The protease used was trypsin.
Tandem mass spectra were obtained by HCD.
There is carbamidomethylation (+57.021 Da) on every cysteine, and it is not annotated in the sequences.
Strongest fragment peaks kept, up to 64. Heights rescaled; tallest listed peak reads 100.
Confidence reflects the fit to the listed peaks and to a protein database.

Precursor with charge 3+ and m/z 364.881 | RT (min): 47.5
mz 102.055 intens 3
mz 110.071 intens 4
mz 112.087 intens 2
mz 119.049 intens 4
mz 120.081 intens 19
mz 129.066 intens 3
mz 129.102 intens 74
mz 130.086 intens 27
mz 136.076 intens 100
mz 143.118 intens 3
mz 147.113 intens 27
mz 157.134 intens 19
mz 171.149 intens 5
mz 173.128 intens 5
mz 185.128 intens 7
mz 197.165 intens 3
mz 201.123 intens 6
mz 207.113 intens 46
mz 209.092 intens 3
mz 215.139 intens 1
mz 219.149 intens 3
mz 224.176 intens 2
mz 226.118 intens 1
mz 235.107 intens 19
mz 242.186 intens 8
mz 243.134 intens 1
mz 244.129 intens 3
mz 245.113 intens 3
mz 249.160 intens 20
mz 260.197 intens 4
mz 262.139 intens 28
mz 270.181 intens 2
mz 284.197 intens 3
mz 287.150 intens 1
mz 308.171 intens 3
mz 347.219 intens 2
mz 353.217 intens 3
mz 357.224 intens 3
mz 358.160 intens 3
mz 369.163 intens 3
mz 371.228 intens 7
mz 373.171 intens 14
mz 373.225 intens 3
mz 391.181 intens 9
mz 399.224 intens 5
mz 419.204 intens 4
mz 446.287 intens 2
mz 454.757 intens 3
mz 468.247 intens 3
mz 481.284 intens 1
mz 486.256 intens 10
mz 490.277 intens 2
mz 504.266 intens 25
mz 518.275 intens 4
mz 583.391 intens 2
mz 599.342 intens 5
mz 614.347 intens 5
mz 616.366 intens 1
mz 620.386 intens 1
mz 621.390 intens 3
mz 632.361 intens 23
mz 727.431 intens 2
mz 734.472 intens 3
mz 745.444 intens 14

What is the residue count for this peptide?
Its length is 9 residues.

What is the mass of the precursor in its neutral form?
Taking the proton mass 1.00728 off the m/z and then multiplying by 3 gives 1091.621 Da.

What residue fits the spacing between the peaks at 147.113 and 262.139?
Observed difference: 115.026. Matching residue: aspartate (D). Residue mass: 115.027.

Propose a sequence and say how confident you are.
{"IAYIKLEDK": "very high"}

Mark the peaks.
136.08	immonium Y
129.10	y(1)-H2O
207.11	internal AY-CO
262.14	y(2)
147.11	y(1)
130.09	y(1)-NH3
504.27	y(4)
632.36	y(5)
235.11	internal AY
157.13	a(2)
373.17	y(3)-H2O
745.44	y(6)
486.26	y(4)-H2O
391.18	y(3)
242.19	internal IK
371.23	internal KLE
185.13	b(2)
614.35	y(5)-H2O
245.11	y(2)-NH3
353.22	internal KLE-H2O
358.16	internal LED
244.13	y(2)-H2O
308.17	y(5)-NH3++
454.76	y(7)++
102.06	immonium E
373.23	y(6)++
490.28	y(8)++
727.43	y(6)-H2O
215.14	internal LE-CO
243.13	internal LE

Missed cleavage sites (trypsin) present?
n = 1; after K5.